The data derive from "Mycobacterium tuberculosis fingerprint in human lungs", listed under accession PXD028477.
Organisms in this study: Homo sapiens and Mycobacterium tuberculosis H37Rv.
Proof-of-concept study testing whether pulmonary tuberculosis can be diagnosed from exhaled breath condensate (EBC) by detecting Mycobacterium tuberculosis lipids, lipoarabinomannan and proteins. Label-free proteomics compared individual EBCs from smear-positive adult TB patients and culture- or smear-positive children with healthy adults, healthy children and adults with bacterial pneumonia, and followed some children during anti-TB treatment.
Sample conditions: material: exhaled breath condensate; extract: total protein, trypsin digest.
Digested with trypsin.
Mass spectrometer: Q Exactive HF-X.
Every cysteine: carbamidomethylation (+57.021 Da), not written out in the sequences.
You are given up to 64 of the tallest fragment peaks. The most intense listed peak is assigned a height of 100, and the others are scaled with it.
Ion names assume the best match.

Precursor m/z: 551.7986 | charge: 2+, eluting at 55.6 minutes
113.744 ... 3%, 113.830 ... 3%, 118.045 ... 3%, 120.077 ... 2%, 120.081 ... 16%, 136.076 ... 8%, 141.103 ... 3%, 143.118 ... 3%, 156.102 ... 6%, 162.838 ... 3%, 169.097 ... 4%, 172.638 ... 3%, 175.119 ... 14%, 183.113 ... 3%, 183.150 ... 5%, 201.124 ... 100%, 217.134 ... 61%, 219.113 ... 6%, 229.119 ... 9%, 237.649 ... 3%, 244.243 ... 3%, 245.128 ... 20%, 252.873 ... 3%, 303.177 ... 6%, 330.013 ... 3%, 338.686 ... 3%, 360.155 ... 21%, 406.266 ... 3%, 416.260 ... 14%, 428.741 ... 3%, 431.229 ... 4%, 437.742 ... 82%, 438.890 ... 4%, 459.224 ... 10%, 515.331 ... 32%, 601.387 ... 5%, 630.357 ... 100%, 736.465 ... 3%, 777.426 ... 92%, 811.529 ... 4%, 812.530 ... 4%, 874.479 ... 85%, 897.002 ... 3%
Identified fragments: 175.119 [y1]; 303.177 [y2]; 416.260 [y3]; 515.331 [y4]; 630.357 [y5]; 777.426 [y6]; 874.479 [y7]; 437.742 [y7++]; 229.119 [b2]; 428.741 [y7-H2O++]; 201.124 [a2]; 217.134 [int. PF-CO]; 245.128 [int. PF]; 360.155 [int. PFD]; 459.224 [int. PFDV]; 120.081 [immonium F]
Proposed peptide: DIPFDVIQR 99%
Formula: C50H79N13O15
Calculated monoisotopic mass: 1101.5819 Da
Share of listed intensity explained: 87%
Bond coverage: 7 of 8
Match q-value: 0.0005
Species: Mycobacterium tuberculosis
Precursor neutral mass: 1101.583 Da
Residues the ladder does not order: D1-I2